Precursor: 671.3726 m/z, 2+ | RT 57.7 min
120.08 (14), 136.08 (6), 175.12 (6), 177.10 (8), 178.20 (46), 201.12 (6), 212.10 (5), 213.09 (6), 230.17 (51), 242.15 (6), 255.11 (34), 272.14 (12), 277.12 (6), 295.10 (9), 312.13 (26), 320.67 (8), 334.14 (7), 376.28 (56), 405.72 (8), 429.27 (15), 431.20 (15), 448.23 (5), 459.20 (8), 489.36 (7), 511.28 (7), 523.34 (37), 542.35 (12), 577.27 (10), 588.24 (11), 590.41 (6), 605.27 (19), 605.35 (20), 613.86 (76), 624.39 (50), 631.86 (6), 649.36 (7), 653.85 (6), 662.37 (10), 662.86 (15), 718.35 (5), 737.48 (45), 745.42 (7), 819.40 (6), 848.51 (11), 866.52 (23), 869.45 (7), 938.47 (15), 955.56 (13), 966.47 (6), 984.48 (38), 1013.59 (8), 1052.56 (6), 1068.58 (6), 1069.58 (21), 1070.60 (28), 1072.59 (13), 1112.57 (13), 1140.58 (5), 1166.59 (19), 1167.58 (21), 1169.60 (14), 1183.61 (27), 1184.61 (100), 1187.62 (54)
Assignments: imm F (120.08) | cleaved tag (230.17) | b(2)-NH3 (255.11) | b(2) (272.14) | internal-FE (277.12) | b(3)-NH3 (312.13) | internal-GFE (334.14) | y(1) (376.28) | b(4)-NH3 (459.20) | y(2) (523.34) | a(5) (577.27) | b(5)-NH3 (588.24) | b(5) (605.27) | y(8)-NH3++ (605.35) | y(8)++ (613.86) | y(3) (624.39) | parent-H2O++ (662.37) | parent-NH3++ (662.86) | b(6) (718.35) | y(4) (737.48) | b(7) (819.40) | y(5)-H2O (848.51) | y(5) (866.52) | a(8) (938.47) | b(8) (966.47) | y(6) (1013.59) | y(7) (1070.60)
Peptide matches:
1. DRGFELTFK[TMT6plex] - firm, 99%
Formula: C59[13C]4H97N14[15N]O17
Theoretical neutral mass: 1340.7291 Da
Share of listed intensity explained: 52%
Backbone bonds with an ion: 8 of 8
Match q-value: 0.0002
Protein match: Dolichyl-diphosphooligosaccharide--protein glycosyltransferase 48 kDa subunit (Ddost, O54734)
Location: 54-62
Precursor neutral mass: 1340.731 Da

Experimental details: The sample is from Mus musculus. Experimental condition: run type: fraction series; material: liver; genotype: Hlcs floxed; time: 24 h fasted; tmt mix: eGFP-injected control and iCre-injected Hlcs liver knockout; fraction: 13. Digestion protease: trypsin. Precursors were fragmented using HCD; instrument: Orbitrap Fusion Lumos.